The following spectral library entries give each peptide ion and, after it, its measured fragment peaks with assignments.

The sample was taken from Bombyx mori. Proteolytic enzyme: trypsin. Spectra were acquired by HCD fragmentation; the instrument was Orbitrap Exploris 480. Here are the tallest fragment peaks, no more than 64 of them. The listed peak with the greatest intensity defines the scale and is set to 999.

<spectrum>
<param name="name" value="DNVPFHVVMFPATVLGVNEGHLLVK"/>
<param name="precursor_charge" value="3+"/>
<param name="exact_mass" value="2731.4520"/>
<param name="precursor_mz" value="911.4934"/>
<mz>201.124 211.145 226.120 230.077 233.165 242.151 246.182 252.135 270.146 272.173 282.182 320.128 329.148 357.251 359.265 383.227 399.199 520.253 530.264 594.276 601.303 642.317 666.433 679.356 707.349 710.330 711.358 719.357 728.377 763.412 781.403 782.374 792.431 795.475 809.399 820.433 858.430 865.432 882.456 883.460 908.464 909.507 919.500 933.510 1008.582 1009.566 1039.505 1065.608 1109.562 1158.582 1178.698 1186.573 1220.671 1221.672 1277.758 1292.712 1354.667 1355.673 1375.740 1378.798 1437.713 1439.732 1546.897 1547.862</mz>
<ab>140 391 97 435 98 154 109 880 269 192 238 176 156 414 96 99 95 126 127 96 133 112 145 94 213 186 146 103 95 106 98 109 103 126 251 274 167 111 94 148 316 459 216 121 181 109 475 954 107 105 466 999 392 907 105 258 94 136 100 97 240 126 93 165</ab>
<label>"int. TV" "" "" "b2" "" "" "y2" "int. PAT-H2O" "int. PAT" "" "" "" "b3" "" "y3" "" "" "b9^2" "" "" "" "b11^2" "y6" "" "" "b6" "" "b13-H2O^2" "" "" "a7" "" "" "y7" "b7" "" "" "" "" "" "b8" "y8" "" "" "y9" "" "b9" "y10" "" "a10" "y11" "b10" "" "" "y12" "" "b12" "b12 isotope" "" "y13" "b13-H2O" "" "y15" ""</label>
</spectrum>
Certainty: very strong

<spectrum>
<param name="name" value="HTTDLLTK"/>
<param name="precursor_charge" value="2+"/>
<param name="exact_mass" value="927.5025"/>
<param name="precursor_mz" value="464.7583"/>
<mz>102.055 110.071 112.087 120.081 129.102 130.086 136.076 147.113 156.077 158.093 166.062 169.097 173.129 175.120 185.129 185.165 191.118 195.088 209.105 215.103 215.139 226.119 230.150 237.123 239.114 243.134 248.161 257.140 261.157 265.118 268.108 273.122 273.160 284.172 285.135 294.183 301.157 318.132 348.156 356.172 361.026 414.180 431.215 437.180 447.228 455.187 455.758 474.331 539.222 540.277 544.276 550.261 568.271 583.350 595.296 645.289 663.350 681.356 686.294 690.404 696.443 791.449 801.439 815.336</mz>
<ab>79 999 45 183 467 264 149 329 41 73 69 91 38 277 38 41 45 42 86 41 157 35 62 107 143 53 220 73 36 82 74 49 84 39 237 44 36 53 147 71 105 54 42 50 65 109 96 49 52 47 42 70 208 49 50 57 79 81 64 54 36 94 36 41</ab>
<label>"" "Imm-H" "" "" "y1-H2O" "y1-NH3" "" "y1" "" "" "" "" "" "" "" "" "" "" "" "" "int. LT" "" "y2-H2O" "" "b2" "" "y2" "" "" "" "" "" "" "" "" "" "" "int. TTD" "" "" "" "" "int. TTDL" "b4-H2O" "" "b4" "precursor-H2O^2" "y4" "" "a5" "" "b5-H2O" "b5" "" "" "" "b6-H2O" "b6" "" "y6" "" "y7" "" ""</label>
</spectrum>
Certainty: very strong